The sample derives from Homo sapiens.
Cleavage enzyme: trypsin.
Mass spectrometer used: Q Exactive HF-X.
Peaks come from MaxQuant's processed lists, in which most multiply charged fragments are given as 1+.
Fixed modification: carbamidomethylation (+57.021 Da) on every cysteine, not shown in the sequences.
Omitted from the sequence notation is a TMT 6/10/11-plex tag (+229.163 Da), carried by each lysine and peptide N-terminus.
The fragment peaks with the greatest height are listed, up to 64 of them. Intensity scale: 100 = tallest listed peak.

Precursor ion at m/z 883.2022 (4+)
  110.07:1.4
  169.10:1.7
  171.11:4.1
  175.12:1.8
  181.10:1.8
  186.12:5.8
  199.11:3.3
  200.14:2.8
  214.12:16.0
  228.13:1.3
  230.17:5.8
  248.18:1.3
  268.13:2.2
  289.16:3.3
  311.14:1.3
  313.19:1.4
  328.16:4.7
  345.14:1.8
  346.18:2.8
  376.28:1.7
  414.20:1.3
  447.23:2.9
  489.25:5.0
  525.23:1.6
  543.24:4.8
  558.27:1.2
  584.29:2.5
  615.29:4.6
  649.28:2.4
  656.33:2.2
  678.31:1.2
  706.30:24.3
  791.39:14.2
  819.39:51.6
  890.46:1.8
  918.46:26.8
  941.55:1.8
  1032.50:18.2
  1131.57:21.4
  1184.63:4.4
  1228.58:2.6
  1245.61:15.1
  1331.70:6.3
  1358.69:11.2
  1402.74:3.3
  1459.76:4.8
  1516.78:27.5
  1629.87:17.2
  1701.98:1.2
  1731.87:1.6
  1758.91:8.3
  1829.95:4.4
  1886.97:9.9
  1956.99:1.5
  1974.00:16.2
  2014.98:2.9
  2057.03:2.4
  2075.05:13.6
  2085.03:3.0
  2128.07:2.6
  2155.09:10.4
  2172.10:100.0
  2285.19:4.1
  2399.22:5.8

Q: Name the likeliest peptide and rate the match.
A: GSDCGIVNVNIPTSGAEIGGAFGGEKHTGGGR (confidence 0.99)

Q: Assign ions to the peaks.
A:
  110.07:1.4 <imm H>
  169.10:1.7 <?>
  171.11:4.1 <GI internal>
  175.12:1.8 <y1>
  181.10:1.8 <PT-H2O internal>
  186.12:5.8 <VN-CO internal>
  199.11:3.3 <PT internal>
  200.14:2.8 <NI-CO internal>
  214.12:16.0 <VN internal>
  228.13:1.3 <NI internal>
  230.17:5.8 <tag ion>
  248.18:1.3 <?>
  268.13:2.2 <?>
  289.16:3.3 <y3>
  311.14:1.3 <?>
  313.19:1.4 <VNV internal>
  328.16:4.7 <NVN internal>
  345.14:1.8 <SGAE internal>
  346.18:2.8 <y4>
  376.28:1.7 <?>
  414.20:1.3 <PTSGA internal>
  447.23:2.9 <y5>
  489.25:5.0 <b3>
  525.23:1.6 <?>
  543.24:4.8 <PTSGAE internal>
  558.27:1.2 <?>
  584.29:2.5 <y6>
  615.29:4.6 <?>
  649.28:2.4 <b4>
  656.33:2.2 <?>
  678.31:1.2 <a5>
  706.30:24.3 <b5>
  791.39:14.2 <a6>
  819.39:51.6 <b6>
  890.46:1.8 <a7>
  918.46:26.8 <b7>
  941.55:1.8 <y7>
  1032.50:18.2 <b8>
  1131.57:21.4 <b9>
  1184.63:4.4 <y10>
  1228.58:2.6 <b10-NH3>
  1245.61:15.1 <b10>
  1331.70:6.3 <y11>
  1358.69:11.2 <b11>
  1402.74:3.3 <y12>
  1459.76:4.8 <y13>
  1516.78:27.5 <y14>
  1629.87:17.2 <y15>
  1701.98:1.2 <?>
  1731.87:1.6 <?>
  1758.91:8.3 <y16>
  1829.95:4.4 <y17>
  1886.97:9.9 <y18>
  1956.99:1.5 <y19-NH3>
  1974.00:16.2 <y19>
  2014.98:2.9 <?>
  2057.03:2.4 <y20-H2O>
  2075.05:13.6 <y20>
  2085.03:3.0 <?>
  2128.07:2.6 <b20>
  2155.09:10.4 <y21-NH3>
  2172.10:100.0 <y21>
  2285.19:4.1 <y22>
  2399.22:5.8 <y23>

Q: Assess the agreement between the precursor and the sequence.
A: theoretical_mz=883.2019; error=+0.3 ppm.

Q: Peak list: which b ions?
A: b3, b4, b5, b6, b7, b8, b9, b10, b11 and b20.

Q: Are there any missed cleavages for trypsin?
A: 1, after K26.